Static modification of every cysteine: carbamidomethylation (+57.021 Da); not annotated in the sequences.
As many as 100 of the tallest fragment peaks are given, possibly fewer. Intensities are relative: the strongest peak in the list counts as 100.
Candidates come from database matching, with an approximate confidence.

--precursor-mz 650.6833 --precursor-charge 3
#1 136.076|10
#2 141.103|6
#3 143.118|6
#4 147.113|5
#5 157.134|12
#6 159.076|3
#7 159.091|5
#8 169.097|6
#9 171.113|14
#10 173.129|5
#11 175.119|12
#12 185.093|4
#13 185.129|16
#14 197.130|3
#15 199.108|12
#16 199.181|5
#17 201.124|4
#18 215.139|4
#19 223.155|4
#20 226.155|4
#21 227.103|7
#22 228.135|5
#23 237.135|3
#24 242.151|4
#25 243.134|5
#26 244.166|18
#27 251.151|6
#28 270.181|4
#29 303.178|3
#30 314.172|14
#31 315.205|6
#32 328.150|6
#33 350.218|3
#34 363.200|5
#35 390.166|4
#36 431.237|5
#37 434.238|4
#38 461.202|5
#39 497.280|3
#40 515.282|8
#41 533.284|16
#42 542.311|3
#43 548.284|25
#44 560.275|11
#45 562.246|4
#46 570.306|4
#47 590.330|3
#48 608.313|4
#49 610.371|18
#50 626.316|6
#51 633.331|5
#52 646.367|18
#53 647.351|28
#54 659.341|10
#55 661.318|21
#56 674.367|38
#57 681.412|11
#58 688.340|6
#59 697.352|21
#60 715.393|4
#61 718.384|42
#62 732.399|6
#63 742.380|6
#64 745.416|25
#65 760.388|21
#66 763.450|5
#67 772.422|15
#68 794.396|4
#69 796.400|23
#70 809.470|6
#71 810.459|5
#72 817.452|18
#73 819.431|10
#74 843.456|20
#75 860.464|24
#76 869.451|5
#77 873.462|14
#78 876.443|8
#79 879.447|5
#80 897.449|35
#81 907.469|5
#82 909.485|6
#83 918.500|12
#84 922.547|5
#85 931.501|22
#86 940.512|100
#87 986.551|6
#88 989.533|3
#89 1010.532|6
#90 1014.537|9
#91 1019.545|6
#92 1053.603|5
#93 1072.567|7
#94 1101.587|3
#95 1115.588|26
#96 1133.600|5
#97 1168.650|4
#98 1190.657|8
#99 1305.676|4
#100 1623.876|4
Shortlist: {"TPEYAVVHLPAGSIAEAPK": 0.99}
Monoisotopic mass: 1949.0258 Da | Precursor error: +1.1 ppm | Bond coverage: 14 of 18 | Protein: Aminomethyltransferase (gcvT2, A0ABY3Z0Z4) | Location: 138-156
Peak assignments:
* 940.51 = y10
* 718.38 = b14^2+
* 897.45 = b8
* 661.32 = b6
* 760.39 = b7
* 843.46 = y9
* 244.17 = y2
* 772.42 = y8
* 314.17 = internal-IAE
* 171.11 = a2
* 199.11 = b2
* 560.28 = internal-PEYAV
* 659.34 = internal-PEYAVV
* 136.08 = immonium Y
* 1190.66 = y12
* 515.28 = y5
* 315.21 = y3
* 732.40 = a7
* 328.15 = b3
* 1010.53 = b9
* 742.38 = b7-H2O
* 869.45 = a8
* 461.20 = internal-PEYA
* 879.45 = b8-H2O
* 1053.60 = y11
* 147.11 = y1
* 715.39 = y7
* 562.25 = b5
* 270.18 = internal-AVV
* 390.17 = internal-PEY
* 226.16 = y2-H2O
* 350.22 = internal-VHL

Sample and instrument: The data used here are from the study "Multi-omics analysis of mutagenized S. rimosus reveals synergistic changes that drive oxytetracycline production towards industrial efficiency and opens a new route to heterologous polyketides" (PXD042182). Species sampled: Streptomyces rimosus subsp. rimosus. Glass-bead lysis in ammonium bicarbonate, trifluoroethanol, DTT/iodoacetamide, trypsin digestion, SepPak cleanup; nanoLC C18 67 min gradient on Q Exactive Plus, data-dependent top 10 HCD; MaxQuant label-free quantification. The proteins were cleaved with trypsin. Where isotope peaks gave a fragment's charge, it was converted to its singly charged m/z.